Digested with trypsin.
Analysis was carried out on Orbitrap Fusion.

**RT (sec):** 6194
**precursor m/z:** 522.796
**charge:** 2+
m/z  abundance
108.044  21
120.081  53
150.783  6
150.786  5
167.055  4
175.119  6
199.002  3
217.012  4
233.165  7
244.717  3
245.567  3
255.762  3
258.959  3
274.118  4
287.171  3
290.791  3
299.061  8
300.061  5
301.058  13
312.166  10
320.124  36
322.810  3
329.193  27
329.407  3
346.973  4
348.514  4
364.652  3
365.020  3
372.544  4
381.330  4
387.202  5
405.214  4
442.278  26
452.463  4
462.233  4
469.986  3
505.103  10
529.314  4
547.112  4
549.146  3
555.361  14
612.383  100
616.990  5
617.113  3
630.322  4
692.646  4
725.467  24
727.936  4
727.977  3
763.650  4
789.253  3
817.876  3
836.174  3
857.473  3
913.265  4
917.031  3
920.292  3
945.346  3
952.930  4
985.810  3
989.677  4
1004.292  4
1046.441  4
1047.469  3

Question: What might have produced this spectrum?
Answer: GDFLGLLPGR [99%]

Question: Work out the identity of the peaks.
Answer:
120.081	immonium F
175.119	y1+
312.166	y3-NH3+
320.124	b3+
329.193	y3+
442.278	y4+
555.361	y5+
612.383	y6+
725.467	y7+

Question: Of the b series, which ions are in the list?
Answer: b3.